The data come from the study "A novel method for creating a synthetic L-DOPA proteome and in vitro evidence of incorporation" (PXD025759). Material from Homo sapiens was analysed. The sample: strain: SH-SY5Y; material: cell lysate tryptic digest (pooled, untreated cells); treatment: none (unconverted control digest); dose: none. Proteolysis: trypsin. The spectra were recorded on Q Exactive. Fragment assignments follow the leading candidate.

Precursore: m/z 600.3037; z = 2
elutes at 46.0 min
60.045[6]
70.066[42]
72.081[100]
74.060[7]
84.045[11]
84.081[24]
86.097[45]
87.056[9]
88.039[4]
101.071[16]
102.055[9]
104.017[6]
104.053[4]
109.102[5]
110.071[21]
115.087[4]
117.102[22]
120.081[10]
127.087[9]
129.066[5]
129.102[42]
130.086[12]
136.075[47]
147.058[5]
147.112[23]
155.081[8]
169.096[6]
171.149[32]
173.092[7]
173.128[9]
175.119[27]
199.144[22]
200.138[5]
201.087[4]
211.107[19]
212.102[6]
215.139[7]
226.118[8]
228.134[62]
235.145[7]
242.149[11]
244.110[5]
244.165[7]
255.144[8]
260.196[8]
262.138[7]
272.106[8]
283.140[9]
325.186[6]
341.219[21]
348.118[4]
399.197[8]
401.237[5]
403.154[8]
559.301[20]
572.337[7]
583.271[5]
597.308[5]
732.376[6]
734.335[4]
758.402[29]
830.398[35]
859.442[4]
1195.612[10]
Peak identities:
- 175.119: y(1)
- 559.301: y(4)
- 830.398: y(6)
- 199.144: b(2)
- 171.149: a(2)
- 70.066: imm(P)
- 72.081: imm(V)
- 86.097: imm(L/I)
- 87.056: imm(N)
ID: VVGNPC(+71.04)PIC(+71.04)R (confidence 90%)
Molecular formula: C50H86N16O14S2 | Calculated monoisotopic mass: 1198.5951 Da | Precursor error: -1.9 ppm | Matched intensity: 35% | Bond coverage: 4 of 9 | From protein: Small ribosomal subunit protein mS40 (MRPS18B, Q9Y676) | Position in protein: 100-109 | Protein's organism: Homo sapiens | Order not shown by the fragments: G3-N4, P5-C6, P7-C9